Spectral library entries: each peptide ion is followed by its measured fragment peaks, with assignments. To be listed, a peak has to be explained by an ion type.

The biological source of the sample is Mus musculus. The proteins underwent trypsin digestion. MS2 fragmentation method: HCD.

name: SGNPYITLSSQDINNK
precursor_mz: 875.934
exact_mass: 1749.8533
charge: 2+
msms:
- [129.102, 322, "y1-H2O+"]
- [136.075, 186, "immonium Y"]
- [233.128, 727, "internal PY-CO"]
- [259.103, 265, "b3+"]
- [261.123, 999, "internal PY"]
- [339.128, 208, "b4-NH3+"]
- [356.155, 195, "b4+"]
- [374.206, 311, "internal PYI"]
- [375.197, 610, "y3+"]
- [418.156, 178, "internal SSQD"]
- [488.281, 227, "y4+"]
- [502.192, 460, "b5-NH3+"]
- [519.218, 248, "b5+"]
- [603.309, 227, "y5+"]
- [615.275, 265, "b6-NH3+"]
- [818.397, 325, "y7+"]
- [905.430, 740, "y8+"]
- [1018.513, 347, "y9+"]
- [1119.561, 935, "y10+"]
- [1232.644, 357, "y11+"]
Match confidence: 99%